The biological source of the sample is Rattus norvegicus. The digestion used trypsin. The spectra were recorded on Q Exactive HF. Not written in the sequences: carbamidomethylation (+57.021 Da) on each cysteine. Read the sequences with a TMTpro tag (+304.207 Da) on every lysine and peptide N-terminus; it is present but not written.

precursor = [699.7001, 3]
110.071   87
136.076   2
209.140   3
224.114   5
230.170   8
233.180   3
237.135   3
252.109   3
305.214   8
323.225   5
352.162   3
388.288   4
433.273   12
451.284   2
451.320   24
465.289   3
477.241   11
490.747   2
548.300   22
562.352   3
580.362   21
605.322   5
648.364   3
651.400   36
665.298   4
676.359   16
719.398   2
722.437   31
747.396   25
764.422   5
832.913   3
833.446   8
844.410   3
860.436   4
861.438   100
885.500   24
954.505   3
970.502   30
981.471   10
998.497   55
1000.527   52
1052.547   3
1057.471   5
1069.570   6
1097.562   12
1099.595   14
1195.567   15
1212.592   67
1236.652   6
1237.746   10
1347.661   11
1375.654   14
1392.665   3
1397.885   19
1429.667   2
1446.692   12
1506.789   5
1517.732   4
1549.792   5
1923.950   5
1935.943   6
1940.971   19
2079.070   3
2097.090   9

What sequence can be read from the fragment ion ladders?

Precursor neutral mass is 2096.078 Da (m/z 699.7001, charge state 3+).

Stepping through the y ions from the C-terminus, beginning from water plus a proton (19.018):
y1 451.320: +432.302 = K(+304.21)
y2 580.362: +129.042 = E
y3 651.400: +71.038 = A
y4 722.437: +71.037 = A
y5 885.500: +163.063 = Y
y6 1000.527: +115.027 = D
y7 1099.595: +99.068 = V
y8 1236.652: +137.057 = H
y? 1549.792: +313.140 = a gap, left open
Last y -> MH+ (whole peptide): 547.29 = a gap, perhaps D + Q, or E + N, or G + W, after taking off the terminal +304.21

b ions, from the N-terminus, starting at a proton (1.007):
b1 433.273: +432.266 = Q with the terminal +304.21
b2 548.300: +115.027 = a mass that would fit D
b3 605.322: +57.022 = G
b4 676.359: +71.037 = A
b5 747.396: +71.037 = A
b6 861.438: +114.042 = N
b7 998.497: +137.059 = H
b8 1097.562: +99.065 = V
b9 1212.592: +115.030 = D
b10 1375.654: +163.062 = Y
b11 1446.692: +71.038 = A
b12 1517.732: +71.040 = A
MH+ - H2O - last b ion: 561.34 = a gap, perhaps E + K(+304.21)

Combined: Q[115.027]GAANHVDYAAEK. These steps give only the mass of each gap.

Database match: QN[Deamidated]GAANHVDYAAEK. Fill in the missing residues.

The gap of 115.027 is N[Deamidated], calculated 115.027.
Its calculated mass is 2096.078 Da, and the precursor gives 2096.078.

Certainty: 0.99
What each peak is: y1+ = 451.320, y2+ = 580.362, y3+ = 651.400, y4+ = 722.437, y5+ = 885.500, y6+ = 1000.527, y7+ = 1099.595, y8+ = 1236.652, y12+ = 1549.792, y13++ = 832.913, b1+ = 433.273, b2+ = 548.300, b3+ = 605.322, b4+ = 676.359, b5+ = 747.396, b6+ = 861.438, b7+ = 998.497, b8+ = 1097.562, b9+ = 1212.592, b10+ = 1375.654, b11+ = 1446.692, b12+ = 1517.732, y2-H2O+ = 562.352, b6-NH3+ = 844.410, b7-NH3+ = 981.471, b7-H2O++ = 490.747, b9-NH3+ = 1195.567, b11-NH3+ = 1429.667, a4+ = 648.364, a5+ = 719.398, a6+ = 833.446, a7+ = 970.502, a8+ = 1069.570, a10+ = 1347.661, precursor+ = 2097.090, int. HV-CO = 209.140, int. NH-CO = 224.114, int. HV = 237.135, int. NH = 252.109, int. HVD = 352.162, imm. H = 110.071, imm. Y = 136.076, whole tag = 305.214